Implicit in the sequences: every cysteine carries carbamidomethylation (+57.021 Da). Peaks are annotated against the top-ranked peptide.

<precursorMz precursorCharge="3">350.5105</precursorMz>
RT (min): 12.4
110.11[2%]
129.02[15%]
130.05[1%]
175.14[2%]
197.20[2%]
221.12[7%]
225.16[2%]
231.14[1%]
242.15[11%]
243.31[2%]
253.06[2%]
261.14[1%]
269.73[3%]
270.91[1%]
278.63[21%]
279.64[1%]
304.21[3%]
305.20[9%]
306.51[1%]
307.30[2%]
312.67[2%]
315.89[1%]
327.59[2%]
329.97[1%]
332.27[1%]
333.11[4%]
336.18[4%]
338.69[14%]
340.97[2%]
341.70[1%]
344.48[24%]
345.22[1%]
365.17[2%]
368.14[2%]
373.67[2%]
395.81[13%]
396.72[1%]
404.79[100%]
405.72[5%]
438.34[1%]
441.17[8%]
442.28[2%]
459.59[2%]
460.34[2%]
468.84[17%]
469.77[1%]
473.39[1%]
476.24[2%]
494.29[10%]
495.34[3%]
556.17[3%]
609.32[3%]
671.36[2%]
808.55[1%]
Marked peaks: 175.14 = y1, 221.12 = y3(2+), 242.15 = b2, 269.73 = y4-H2O(2+), 278.63 = y4(2+), 304.21 = y2, 305.20 = b5(2+), 336.18 = y5(2+), 344.48 = precursor-H2O(3+), 395.81 = y6-H2O(2+), 404.79 = y6(2+), 441.17 = y3, 442.28 = y3+i, 468.84 = y7(2+), 494.29 = b4, 495.34 = b4+i, 556.17 = y4, 609.32 = b5
Candidate: LKHDDHER
How sure: 99%
Not ruled out: none found
PTMs: none
Share of listed intensity explained: 73%
Neutral mass: 1048.510 Da
Order not fixed by the main ion series: none

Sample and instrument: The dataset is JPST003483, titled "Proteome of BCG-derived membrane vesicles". Sample origin: Mycobacterium tuberculosis variant bovis BCG. Recorded for this sample: strain: BCG; material: membrane vesicles; extract: SDS-PAGE in-gel tryptic digest. Proteins were subjected to digestion with trypsin. Tandem mass spectra were obtained on LTQ Orbitrap Velos Pro. Fragments were measured at unit resolution, so match them within 0.5 m/z.